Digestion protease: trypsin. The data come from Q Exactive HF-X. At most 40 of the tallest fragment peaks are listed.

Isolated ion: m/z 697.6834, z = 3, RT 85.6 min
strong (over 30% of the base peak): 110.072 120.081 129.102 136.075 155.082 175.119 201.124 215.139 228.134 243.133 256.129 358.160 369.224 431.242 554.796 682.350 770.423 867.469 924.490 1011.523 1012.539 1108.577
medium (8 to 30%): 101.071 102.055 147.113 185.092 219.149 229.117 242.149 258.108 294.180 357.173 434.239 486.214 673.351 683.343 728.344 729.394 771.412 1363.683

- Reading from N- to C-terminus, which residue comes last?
  Lysine (K).

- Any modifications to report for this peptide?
  No modification to report.

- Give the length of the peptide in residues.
  19 residues long.

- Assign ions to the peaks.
  147.11 is y1, 294.18 is y2, 431.24 is y3, 770.42 is y6, 867.47 is y7, 434.24 is y7++, 924.49 is y8, 1011.52 is y9, 1108.58 is y10, 554.80 is y10++, 682.35 is y13++, 243.13 is b2, 358.16 is b3, 728.34 is b6, 129.10 is y1-H2O, 673.35 is y13-H2O++, 215.14 is a2, 155.08 is internal-PG, 185.09 is internal-PS, 201.12 is internal-DL-CO, 229.12 is internal-DL, 242.15 is internal-LQ, 256.13 is internal-PGT, 258.11 is internal-QE, 357.17 is internal-DLQ, 101.07 is imm(Q), 102.06 is imm(E), 110.07 is imm(H), 120.08 is imm(F)

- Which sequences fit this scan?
  LEDLQEPGTPSGPPLEHFK
Match probability: 99%

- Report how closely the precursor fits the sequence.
  Referenced to the computed m/z of 697.6846, the error is -1.8 ppm.

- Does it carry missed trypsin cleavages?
  Zero.

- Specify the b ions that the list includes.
  b2, b3 and b6.